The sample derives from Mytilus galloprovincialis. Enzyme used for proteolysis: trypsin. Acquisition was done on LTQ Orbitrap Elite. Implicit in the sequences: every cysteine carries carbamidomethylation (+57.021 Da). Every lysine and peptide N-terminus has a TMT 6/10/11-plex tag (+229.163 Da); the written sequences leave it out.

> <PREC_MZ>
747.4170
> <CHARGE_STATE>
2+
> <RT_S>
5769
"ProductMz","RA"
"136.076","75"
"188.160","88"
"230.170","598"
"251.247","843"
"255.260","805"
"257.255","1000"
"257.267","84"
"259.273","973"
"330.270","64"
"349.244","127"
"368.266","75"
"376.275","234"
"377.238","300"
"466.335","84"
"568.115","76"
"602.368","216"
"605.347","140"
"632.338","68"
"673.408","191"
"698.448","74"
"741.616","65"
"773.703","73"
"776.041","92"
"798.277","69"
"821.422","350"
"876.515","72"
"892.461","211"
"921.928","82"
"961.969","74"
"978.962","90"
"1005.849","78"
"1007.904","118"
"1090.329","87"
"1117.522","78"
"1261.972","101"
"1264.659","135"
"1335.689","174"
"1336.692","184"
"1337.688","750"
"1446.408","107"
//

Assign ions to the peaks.
y1 376.275, y3 602.368, y4 673.408, b1 377.238, b3 605.347, b5 821.422, b6 892.461, a1 349.244, intact tag 230.170

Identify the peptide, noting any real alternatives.
FVESEAPEK, 99%

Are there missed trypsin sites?
No, none.